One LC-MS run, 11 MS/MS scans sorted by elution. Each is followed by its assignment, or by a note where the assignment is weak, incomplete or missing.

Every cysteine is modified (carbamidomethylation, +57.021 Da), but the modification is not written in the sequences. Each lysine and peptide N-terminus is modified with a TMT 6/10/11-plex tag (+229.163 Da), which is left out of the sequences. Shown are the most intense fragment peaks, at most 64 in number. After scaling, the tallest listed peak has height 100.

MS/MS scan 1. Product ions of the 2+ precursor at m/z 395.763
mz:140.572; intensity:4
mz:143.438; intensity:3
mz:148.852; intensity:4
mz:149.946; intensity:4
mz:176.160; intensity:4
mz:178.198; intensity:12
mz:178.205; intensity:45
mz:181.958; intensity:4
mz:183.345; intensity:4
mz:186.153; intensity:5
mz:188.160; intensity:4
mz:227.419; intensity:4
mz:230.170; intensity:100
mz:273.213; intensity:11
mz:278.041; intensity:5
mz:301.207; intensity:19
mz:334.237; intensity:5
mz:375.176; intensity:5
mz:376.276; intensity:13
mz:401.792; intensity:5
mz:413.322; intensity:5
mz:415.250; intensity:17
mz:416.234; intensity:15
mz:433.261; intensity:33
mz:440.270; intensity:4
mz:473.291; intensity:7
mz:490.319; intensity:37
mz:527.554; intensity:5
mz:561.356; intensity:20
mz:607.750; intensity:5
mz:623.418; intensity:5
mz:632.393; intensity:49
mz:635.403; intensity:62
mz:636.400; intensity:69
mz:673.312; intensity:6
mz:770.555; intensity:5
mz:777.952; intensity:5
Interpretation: no confident match

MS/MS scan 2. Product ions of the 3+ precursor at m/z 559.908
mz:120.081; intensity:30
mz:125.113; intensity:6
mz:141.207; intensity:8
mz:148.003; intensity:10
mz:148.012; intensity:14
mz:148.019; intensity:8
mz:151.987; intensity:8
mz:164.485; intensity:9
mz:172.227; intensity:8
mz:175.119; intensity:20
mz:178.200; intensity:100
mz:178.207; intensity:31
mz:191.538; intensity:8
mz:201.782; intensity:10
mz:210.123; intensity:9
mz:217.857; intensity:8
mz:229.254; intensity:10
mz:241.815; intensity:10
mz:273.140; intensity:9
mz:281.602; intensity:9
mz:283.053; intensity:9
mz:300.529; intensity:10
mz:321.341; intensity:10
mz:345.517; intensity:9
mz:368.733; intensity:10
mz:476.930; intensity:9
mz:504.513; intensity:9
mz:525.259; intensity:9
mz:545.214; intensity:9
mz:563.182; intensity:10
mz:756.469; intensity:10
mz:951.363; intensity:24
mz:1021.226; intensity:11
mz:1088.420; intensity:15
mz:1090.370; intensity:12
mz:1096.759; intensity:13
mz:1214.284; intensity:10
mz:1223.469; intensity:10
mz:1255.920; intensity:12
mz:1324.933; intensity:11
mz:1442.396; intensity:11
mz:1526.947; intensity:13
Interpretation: none found

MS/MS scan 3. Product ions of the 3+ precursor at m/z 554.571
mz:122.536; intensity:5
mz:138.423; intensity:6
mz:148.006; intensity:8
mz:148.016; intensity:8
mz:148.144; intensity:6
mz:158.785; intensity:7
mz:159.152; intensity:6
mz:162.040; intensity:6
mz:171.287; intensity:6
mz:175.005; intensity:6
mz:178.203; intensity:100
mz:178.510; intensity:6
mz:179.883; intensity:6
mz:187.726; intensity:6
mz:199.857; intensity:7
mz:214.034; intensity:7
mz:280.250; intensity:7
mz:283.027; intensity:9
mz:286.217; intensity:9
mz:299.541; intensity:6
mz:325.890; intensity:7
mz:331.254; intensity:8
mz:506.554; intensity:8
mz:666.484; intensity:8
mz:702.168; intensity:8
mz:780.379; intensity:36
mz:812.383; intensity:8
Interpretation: no peptide assigned

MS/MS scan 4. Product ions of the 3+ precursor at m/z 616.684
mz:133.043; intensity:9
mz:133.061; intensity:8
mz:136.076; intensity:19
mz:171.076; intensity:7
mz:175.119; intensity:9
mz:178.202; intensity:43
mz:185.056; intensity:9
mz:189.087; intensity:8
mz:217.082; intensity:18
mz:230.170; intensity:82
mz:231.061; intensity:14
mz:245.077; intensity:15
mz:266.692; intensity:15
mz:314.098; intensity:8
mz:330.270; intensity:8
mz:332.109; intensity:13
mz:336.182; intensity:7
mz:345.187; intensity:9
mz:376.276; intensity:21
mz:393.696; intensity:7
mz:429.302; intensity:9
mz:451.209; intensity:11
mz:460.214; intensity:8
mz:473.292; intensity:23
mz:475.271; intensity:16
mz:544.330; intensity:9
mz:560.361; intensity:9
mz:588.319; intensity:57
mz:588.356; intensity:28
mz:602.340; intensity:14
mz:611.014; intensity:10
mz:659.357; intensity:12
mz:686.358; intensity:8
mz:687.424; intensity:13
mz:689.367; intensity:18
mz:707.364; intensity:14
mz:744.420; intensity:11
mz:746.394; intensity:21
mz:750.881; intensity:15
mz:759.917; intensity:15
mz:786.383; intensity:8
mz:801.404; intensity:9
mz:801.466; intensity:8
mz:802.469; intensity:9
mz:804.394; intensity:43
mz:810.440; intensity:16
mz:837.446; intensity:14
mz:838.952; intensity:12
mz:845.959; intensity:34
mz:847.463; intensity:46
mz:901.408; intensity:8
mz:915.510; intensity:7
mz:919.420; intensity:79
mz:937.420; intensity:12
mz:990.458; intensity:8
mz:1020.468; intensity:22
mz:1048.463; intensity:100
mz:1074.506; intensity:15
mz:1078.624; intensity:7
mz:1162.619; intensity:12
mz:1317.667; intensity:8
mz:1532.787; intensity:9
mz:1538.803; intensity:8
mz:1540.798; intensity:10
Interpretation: TEQESKGPTTRR
Assignment confidence: 35%
Peak labels: [(175.119, "y1"), (230.170, "cleaved tag"), (588.319, "b3"), (611.014, "prec-NH3+++"), (786.383, "b5-H2O"), (804.394, "b5")]

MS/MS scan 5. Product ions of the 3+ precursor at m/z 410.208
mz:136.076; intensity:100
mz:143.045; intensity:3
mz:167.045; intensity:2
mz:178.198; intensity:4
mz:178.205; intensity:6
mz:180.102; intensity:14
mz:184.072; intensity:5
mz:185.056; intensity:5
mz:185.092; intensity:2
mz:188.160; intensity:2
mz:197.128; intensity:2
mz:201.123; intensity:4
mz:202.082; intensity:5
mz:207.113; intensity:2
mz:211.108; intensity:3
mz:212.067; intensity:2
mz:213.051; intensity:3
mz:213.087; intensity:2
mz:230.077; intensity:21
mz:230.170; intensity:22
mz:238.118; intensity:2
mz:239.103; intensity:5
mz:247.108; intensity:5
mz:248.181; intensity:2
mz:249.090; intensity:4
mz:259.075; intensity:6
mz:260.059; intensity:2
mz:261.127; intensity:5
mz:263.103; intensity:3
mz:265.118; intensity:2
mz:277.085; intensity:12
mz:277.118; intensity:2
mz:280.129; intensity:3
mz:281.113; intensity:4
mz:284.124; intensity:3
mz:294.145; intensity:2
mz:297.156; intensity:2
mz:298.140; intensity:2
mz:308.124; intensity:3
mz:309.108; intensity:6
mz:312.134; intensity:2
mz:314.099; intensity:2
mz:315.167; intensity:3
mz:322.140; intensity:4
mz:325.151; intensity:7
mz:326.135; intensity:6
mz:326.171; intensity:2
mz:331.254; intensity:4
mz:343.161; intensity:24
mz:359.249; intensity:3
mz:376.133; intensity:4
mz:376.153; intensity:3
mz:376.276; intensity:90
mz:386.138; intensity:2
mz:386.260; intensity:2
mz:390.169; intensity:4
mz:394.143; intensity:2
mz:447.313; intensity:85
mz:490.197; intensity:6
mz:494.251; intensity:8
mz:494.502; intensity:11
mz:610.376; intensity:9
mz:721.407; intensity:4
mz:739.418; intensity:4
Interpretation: no peptide assigned

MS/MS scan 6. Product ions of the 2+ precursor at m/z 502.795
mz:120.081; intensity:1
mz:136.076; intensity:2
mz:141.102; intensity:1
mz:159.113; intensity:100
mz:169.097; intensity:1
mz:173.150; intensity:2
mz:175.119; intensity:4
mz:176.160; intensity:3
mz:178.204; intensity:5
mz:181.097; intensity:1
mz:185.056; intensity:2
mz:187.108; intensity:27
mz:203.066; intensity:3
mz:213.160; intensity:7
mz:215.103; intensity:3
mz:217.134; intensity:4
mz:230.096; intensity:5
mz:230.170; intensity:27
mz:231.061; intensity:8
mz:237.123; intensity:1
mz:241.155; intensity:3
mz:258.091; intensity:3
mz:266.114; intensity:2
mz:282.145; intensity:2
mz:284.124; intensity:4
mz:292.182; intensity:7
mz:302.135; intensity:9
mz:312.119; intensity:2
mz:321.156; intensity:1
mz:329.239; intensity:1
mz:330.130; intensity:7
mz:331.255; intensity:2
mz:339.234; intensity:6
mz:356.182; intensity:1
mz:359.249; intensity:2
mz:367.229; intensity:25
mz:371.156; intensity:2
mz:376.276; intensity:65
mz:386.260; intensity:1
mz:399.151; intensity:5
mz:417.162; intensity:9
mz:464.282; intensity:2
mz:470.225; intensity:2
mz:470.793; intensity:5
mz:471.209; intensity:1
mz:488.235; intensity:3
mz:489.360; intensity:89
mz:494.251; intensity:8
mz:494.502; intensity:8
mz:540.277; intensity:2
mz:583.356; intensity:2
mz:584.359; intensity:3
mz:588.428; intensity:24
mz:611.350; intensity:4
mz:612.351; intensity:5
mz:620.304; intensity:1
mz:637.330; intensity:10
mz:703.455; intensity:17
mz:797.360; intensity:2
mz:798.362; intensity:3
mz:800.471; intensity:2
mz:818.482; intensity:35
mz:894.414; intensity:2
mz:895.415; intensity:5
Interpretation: none found

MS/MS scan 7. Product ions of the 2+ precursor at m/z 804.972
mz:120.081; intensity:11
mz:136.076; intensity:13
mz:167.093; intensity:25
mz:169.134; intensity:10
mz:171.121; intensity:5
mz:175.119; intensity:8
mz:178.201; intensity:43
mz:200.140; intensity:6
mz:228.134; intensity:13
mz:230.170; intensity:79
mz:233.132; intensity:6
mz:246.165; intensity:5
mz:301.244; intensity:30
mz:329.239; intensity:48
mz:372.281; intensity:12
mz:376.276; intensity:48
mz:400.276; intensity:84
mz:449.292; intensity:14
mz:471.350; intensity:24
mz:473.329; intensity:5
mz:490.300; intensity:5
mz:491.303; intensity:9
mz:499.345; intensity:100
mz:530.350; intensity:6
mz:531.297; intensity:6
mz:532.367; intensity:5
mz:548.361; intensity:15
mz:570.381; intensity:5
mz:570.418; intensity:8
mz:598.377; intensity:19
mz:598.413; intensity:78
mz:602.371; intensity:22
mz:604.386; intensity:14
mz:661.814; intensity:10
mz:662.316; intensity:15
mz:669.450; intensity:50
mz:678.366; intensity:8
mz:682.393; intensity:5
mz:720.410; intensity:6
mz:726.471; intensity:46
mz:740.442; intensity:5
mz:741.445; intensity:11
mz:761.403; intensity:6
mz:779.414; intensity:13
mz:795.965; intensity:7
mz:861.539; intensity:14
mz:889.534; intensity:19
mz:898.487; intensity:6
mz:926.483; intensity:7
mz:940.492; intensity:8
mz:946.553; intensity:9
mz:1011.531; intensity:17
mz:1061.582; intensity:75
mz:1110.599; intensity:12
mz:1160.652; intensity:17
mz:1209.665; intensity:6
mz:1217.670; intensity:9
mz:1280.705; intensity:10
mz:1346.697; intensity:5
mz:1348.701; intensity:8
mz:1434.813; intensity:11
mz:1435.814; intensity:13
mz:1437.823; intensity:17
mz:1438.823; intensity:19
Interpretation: unassigned

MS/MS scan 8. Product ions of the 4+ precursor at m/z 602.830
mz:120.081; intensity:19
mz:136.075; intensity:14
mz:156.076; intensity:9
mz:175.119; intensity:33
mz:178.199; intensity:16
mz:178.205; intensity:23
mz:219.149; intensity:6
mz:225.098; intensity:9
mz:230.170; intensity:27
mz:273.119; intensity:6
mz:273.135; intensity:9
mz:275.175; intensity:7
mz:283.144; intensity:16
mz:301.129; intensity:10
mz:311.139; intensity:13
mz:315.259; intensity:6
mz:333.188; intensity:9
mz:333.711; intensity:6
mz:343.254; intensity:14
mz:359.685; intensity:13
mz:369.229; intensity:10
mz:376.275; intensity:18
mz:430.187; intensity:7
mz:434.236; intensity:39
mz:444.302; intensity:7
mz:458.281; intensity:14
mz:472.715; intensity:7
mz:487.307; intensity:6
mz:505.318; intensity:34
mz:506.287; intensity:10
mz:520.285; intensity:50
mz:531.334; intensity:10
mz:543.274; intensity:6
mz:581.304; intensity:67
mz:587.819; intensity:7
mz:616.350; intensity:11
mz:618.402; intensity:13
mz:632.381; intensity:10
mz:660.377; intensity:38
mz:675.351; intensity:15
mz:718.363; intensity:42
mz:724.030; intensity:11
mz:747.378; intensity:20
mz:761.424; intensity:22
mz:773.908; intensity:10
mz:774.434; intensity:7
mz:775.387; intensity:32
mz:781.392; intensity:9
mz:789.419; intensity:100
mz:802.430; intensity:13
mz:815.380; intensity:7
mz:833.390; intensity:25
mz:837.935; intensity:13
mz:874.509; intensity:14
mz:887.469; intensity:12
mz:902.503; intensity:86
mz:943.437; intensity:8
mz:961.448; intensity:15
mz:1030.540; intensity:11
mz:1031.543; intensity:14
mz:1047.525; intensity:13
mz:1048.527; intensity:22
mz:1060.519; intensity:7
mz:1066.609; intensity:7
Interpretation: no peptide assigned

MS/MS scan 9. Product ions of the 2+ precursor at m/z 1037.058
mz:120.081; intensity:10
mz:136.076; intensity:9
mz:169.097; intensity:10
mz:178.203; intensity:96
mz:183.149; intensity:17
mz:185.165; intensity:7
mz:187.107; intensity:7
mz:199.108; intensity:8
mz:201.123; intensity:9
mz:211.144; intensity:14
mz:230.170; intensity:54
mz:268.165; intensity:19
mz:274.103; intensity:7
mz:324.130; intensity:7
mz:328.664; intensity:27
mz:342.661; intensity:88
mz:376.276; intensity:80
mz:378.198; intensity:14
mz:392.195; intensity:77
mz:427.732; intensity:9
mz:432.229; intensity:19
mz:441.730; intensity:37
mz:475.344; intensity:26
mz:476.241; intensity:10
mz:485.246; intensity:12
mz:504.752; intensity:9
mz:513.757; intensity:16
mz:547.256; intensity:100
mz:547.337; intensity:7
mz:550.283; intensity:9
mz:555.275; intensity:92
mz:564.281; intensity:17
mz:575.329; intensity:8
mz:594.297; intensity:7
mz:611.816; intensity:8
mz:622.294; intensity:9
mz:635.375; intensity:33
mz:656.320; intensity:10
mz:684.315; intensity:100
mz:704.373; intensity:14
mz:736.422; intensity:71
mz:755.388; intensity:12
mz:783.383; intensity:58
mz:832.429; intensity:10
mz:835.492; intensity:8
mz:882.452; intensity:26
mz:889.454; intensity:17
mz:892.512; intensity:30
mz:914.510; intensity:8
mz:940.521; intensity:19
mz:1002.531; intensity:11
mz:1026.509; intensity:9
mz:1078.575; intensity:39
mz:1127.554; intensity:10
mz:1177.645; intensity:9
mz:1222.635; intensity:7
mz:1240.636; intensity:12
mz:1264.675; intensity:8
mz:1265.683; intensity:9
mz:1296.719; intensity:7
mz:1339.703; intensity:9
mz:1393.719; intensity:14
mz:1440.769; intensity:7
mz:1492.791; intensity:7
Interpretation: none found

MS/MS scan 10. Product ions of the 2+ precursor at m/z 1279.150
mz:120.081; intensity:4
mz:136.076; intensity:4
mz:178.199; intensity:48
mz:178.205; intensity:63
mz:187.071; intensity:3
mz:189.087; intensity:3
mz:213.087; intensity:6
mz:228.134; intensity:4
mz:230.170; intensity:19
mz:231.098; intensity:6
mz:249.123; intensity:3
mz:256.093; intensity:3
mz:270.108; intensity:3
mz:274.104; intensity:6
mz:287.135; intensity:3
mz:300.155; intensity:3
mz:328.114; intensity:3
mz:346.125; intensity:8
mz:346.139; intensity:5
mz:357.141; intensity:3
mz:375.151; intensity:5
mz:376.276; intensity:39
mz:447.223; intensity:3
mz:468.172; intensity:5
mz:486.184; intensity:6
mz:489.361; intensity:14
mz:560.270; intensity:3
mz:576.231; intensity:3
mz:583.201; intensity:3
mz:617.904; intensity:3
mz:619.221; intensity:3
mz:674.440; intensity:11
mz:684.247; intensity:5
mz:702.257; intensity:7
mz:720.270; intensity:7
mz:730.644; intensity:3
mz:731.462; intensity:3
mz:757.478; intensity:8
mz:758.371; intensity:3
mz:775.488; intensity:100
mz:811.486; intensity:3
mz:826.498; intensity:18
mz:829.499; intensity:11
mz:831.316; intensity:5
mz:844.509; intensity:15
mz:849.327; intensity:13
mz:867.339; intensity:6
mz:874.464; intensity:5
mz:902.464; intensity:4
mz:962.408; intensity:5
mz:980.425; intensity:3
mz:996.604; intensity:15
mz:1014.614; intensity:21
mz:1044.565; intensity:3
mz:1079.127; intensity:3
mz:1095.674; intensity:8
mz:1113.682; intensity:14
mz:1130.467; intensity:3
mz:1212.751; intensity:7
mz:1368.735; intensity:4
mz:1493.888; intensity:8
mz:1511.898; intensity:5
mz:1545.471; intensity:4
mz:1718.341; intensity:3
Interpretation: unassigned

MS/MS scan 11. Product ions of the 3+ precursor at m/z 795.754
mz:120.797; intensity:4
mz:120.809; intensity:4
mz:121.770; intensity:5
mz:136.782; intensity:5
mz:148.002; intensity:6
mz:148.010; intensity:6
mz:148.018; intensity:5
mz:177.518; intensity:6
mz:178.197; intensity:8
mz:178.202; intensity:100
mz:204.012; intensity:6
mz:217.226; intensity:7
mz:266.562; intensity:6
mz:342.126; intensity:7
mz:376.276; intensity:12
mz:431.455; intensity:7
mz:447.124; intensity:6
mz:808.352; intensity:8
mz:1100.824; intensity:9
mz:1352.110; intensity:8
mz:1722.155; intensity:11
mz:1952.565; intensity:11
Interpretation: no reliable match

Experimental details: The biological material was derived from Mus musculus. Peptides were generated by digestion with trypsin. Run on Orbitrap Fusion Lumos, fragmented with HCD.